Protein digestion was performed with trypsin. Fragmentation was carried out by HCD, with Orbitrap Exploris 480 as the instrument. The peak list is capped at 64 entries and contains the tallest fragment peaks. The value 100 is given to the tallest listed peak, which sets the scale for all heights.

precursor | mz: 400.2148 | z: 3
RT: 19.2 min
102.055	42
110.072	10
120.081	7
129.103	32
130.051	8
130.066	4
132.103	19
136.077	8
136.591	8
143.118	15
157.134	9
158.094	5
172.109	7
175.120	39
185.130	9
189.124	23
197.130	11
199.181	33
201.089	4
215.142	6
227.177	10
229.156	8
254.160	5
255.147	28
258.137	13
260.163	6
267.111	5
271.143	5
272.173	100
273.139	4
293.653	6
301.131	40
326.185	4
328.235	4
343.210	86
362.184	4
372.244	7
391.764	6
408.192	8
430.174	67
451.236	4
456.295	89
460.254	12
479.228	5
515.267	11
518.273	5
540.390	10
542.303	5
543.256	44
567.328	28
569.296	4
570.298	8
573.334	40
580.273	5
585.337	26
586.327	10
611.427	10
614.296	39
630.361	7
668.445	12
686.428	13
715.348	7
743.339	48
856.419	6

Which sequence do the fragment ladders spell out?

The precursor at m/z 400.2148 with charge 3+ has a neutral mass of 1197.623 Da.

y series | from C-terminus | start H2O + H+ (19.018):
y1 175.120: +156.102 = R
y2 272.173: +97.053 = P
y3 343.210: +71.037 = A
y4 456.295: +113.085 = L/I
y5 585.337: +129.042 = E
From the final y ion to the full peptide (MH+): 613.29 = an unread stretch

b ladder (N-terminus first), start = proton (1.007):
b2 301.131: +300.124 = perhaps H + Y, or N + W (order unknown)
b3 430.174: +129.043 = E
b4 543.256: +113.082 = L/I
b5 614.296: +71.040 = A
b6 743.339: +129.043 = E
b7 856.419: +113.080 = L/I
Beyond the last b ion, up to the whole peptide (MH+, less water): 324.20 = an unread stretch

Putting the steps together: <gap 300.124>ELAELAPR. This is not a full sequence. Each L may be isoleucine.

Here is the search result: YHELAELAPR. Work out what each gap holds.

YH accounts for the 300.124 gap (calc. 300.122).
Peptide mass: 1197.614 Da (calculated).

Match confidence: confident, 99%
Identified fragments:
imm. E: 102.055
imm. H: 110.072
imm. Y: 136.077
y2++: 136.591
internal LA-CO: 157.134
y1-NH3: 158.094
y3++: 172.109
y1: 175.120
internal LA: 185.130
internal AE: 201.089
y2-H2O: 254.160
y2-NH3: 255.147
internal HE: 267.111
y2: 272.173
a2: 273.139
b2: 301.131
y3-NH3: 326.185
y3: 343.210
b3: 430.174
y4: 456.295
a4: 515.267
b4: 543.256
y5-H2O: 567.328
y5: 585.337
b5: 614.296
a6: 715.348
b6: 743.339
b7: 856.419